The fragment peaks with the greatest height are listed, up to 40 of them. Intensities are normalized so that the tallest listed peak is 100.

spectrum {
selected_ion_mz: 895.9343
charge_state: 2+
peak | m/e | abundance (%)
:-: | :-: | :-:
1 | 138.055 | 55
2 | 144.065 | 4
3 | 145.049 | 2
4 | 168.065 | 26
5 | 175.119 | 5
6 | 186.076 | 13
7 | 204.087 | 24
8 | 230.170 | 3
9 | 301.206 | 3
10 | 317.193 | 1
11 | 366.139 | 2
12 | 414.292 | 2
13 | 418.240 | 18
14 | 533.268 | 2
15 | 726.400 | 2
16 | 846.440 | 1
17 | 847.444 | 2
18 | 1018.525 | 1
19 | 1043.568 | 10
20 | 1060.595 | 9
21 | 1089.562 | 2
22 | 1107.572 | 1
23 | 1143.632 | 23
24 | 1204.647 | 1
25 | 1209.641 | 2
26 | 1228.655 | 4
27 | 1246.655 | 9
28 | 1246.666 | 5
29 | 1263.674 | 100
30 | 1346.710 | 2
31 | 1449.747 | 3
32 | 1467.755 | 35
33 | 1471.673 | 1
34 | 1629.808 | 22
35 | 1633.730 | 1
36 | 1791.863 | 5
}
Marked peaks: y1 +R = 175.119; y3 +AA = 317.193; y4 +T = 418.240; y5 +D = 533.268; b1 +(tmt)-A = 301.206; b2 +I = 414.292; b5-H2O = 726.400; HexNAc fragment oxonium = 138.055; HexNAc fragment oxonium = 144.065; HexNAc-2H2O oxonium = 168.065; HexNAc-H2O oxonium = 186.076; HexNAc oxonium = 204.087; HexHexNAc oxonium = 366.139; Y0 = 1060.595; Y1 = 1263.674; cleaved tag = 230.170
Peptide matches:
  (tmt)-AIN(HexNAc2Hex2)DTAAR, 0.90
Explained intensity: 67%
Cleavages seen: 6 of 7

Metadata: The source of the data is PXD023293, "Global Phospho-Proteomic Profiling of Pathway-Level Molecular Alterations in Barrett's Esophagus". Source organism: Homo sapiens. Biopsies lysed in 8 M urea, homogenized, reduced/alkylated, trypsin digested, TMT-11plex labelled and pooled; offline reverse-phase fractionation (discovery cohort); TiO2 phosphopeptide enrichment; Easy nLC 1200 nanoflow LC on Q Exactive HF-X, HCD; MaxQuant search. Sample conditions: material: esophageal biopsy; multiplexed: Barrett's esophagus, paired adjacent normal and non-Barrett's control biopsies. Digested with trypsin. Run on Q Exactive HF-X. Note that fragments of known charge are reported as if singly charged.